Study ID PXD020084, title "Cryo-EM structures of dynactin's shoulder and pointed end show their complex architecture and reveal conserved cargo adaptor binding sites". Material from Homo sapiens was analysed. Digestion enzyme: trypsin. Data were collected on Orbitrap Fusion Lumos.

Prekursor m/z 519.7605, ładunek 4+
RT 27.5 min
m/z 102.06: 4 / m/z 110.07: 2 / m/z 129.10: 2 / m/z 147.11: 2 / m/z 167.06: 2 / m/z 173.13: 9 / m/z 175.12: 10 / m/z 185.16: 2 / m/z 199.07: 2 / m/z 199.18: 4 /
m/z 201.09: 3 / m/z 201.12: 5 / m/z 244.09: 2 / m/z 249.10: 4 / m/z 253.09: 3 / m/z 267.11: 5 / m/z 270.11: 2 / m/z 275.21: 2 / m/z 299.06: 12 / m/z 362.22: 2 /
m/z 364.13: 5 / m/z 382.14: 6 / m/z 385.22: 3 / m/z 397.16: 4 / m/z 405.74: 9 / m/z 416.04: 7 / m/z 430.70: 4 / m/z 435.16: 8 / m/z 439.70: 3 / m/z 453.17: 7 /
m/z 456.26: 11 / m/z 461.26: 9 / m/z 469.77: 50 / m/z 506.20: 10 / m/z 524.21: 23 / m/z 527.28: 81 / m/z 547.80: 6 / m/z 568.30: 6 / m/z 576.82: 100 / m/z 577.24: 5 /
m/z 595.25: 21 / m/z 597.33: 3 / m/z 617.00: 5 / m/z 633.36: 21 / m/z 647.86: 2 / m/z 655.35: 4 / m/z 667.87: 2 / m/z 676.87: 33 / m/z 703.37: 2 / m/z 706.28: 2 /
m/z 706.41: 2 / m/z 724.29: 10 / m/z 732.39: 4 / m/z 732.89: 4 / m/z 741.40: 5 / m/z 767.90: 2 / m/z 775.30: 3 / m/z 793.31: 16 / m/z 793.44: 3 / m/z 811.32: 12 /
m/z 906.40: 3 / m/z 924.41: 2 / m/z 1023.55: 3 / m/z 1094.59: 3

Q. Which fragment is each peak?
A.
* 175.12 = y1 +R
* 362.22 = y6²⁺
* 405.74 = y7²⁺ +S
* 469.77 = y8²⁺ +Q
* 527.28 = y9²⁺ +D
* 576.82 = y10²⁺ +V
* 633.36 = y11²⁺ +L
* 676.87 = y12²⁺ +S
* 741.40 = y13²⁺ +E
* 267.11 = b2 +EH
* 382.14 = b3 +D
* 453.17 = b4 +A
* 524.21 = b5 +A
* 595.25 = b6 +A
* 724.29 = b7 +E
* 811.32 = b8 +S
* 924.41 = b9 +L
* 706.41 = y6-NH3
* 461.26 = y8-NH3²⁺
* 568.30 = y10-NH3²⁺
* 667.87 = y12-H2O²⁺
* 732.39 = y13-H2O²⁺
* 249.10 = b2-H2O
* 364.13 = b3-H2O
* 435.16 = b4-H2O
* 506.20 = b5-H2O
* 577.24 = b6-H2O
* 706.28 = b7-H2O
* 793.31 = b8-H2O
* 397.16 = b8-H2O²⁺
* 906.40 = b9-H2O
* 102.06 = a1
* 173.13 = internal SL-CO
* 201.09 = internal AE
* 201.12 = internal SL
* 244.09 = internal DQ
* 253.09 = internal HD
* 110.07 = imm H
* 732.89 = y13-H2O²⁺ 13C

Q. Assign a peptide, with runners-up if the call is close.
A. EHDAAAESLVDQSAALHRR - secure